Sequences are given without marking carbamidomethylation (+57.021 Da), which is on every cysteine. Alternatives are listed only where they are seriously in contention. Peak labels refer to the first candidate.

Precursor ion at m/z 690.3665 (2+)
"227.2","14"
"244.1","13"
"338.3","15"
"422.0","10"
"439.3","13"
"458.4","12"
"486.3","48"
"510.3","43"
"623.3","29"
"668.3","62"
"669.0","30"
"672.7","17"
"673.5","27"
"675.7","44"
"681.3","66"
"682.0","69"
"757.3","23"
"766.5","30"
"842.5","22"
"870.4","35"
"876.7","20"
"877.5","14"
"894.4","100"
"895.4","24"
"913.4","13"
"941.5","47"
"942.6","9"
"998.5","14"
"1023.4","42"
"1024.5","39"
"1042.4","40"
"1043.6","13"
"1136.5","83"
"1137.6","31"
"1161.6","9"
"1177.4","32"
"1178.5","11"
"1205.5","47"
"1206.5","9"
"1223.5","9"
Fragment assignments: [(338.3, "y2"), (439.3, "y3"), (510.3, "y4"), (623.3, "y5"), (766.5, "y6"), (894.4, "y7"), (1023.4, "y8"), (1136.5, "y9"), (244.1, "b2"), (486.3, "b4"), (757.3, "b6"), (870.4, "b7"), (941.5, "b8"), (1042.4, "b9"), (1205.5, "b10"), (913.4, "a8"), (681.3, "p-H2O++"), (895.4, "y7 isotope"), (942.6, "b8 isotope"), (1043.6, "b9 isotope"), (1137.6, "y9 isotope"), (1206.5, "b10 isotope")]
ID: SRLEQE[Methyl]IATYR
Confidence in the match: fairly confident, 90%
Also possible: -
Chemical formula: C59H98N18O20
Precursor mass error: -1.5 ppm
Share of listed intensity explained: 63%
Bond coverage: 9 of 10
From protein: Keratin, type I cytoskeletal 19 (KRT19, P08727)
Position in protein: 371-381
Species: Homo sapiens

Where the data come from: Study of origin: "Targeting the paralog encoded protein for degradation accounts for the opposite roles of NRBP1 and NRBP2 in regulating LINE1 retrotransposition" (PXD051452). The sample originates from Homo sapiens. Sample details: strain: MCF-7; material: cells; extract: immunoprecipitate, in-gel trypsin digest. Proteins were cut into peptides with trypsin. Fragments were measured at unit resolution, so match them within 0.5 m/z.